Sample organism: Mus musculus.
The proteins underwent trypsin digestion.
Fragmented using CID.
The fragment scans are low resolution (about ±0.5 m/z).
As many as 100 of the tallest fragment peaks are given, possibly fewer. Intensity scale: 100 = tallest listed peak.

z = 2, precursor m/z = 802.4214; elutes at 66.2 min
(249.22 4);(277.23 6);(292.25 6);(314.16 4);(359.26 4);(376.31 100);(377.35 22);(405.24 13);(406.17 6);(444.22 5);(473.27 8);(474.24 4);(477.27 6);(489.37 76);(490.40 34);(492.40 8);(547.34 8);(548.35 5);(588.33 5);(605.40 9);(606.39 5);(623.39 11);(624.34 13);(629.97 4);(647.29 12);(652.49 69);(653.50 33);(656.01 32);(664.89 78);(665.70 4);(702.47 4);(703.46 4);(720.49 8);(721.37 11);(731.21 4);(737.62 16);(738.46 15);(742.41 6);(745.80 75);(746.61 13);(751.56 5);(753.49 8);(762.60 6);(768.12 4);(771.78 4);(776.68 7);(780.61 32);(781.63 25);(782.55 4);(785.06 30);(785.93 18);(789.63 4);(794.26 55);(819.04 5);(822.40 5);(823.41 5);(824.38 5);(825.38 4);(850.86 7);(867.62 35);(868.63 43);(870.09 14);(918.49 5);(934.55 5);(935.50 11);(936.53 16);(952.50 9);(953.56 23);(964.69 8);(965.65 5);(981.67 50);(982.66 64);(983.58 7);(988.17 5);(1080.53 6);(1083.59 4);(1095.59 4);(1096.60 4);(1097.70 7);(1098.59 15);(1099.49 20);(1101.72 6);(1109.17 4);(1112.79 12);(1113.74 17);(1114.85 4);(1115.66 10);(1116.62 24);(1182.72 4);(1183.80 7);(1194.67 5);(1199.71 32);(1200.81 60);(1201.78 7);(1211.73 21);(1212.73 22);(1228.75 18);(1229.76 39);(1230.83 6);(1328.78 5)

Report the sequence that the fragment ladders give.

In neutral form, the 2+ precursor at m/z 802.4214 has a mass of 1602.828 Da.

y ions in order from the C-terminus, measured from water plus a proton (19.018):
y1 376.31: +357.29 = K(+229.16)
y2 489.37: +113.06 = L/I
y3 652.49: +163.12 = Y
y4 780.61: +128.12 = Q
y5 867.62: +87.01 = S
y6 981.67: +114.05 = N
y7 1112.79: +131.12 = M
y8 1199.71: +86.92 = S
From: last y ion; to: whole peptide (MH+); difference: 404.13 = unidentified residues

Reading from the N-terminal end, the b series starts at a proton (1.007):
b2 277.23: +276.22 = perhaps E + F, or E + M(+15.99), or L/I + Y (order unknown)
b3 405.24: +128.01 = Q
b4 492.40: +87.16 = S
b5 623.39: +130.99 = M
b7 824.38: +200.99 = perhaps N + S (order unknown)
b8 952.50: +128.12 = Q
b9 1115.66: +163.16 = Y
b10 1228.75: +113.09 = L/I
What remains between the final b ion and the whole peptide (MH+, less water)? 357.07 = K(+229.16)

These singly charged ions give only part of the sequence: <gap 276.22>QSMNSQYLK[TMT6plex]. Any L could be I.

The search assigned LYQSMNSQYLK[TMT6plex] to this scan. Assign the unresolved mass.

LY accounts for the 276.22 gap (calc. 276.147).
Total: 1602.828 Da calculated, 1602.828 Da from the precursor.

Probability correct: 99%
Explained peaks: y1 = 376.31, y2 = 489.37, y3 = 652.49, y6 = 981.67, y5 = 867.62, y2 13C = 490.40, y3 13C = 653.50, y4 = 780.61, y8 = 1199.71, b10 = 1228.75, b9-NH3 = 1098.59, b3 = 405.24, y7 = 1112.79, b8-NH3 = 935.50, b5 = 623.39, b9 = 1115.66, b5-H2O = 605.40, b8 = 952.50, y6-NH3 = 964.69, b4 = 492.40, b2 = 277.23, y4-H2O = 762.60, b7 = 824.38, b8-H2O = 934.55, y6-NH3 13C = 965.65, y7-NH3 = 1095.59, a2 = 249.22, y8-NH3 = 1182.72, y1-NH3 = 359.26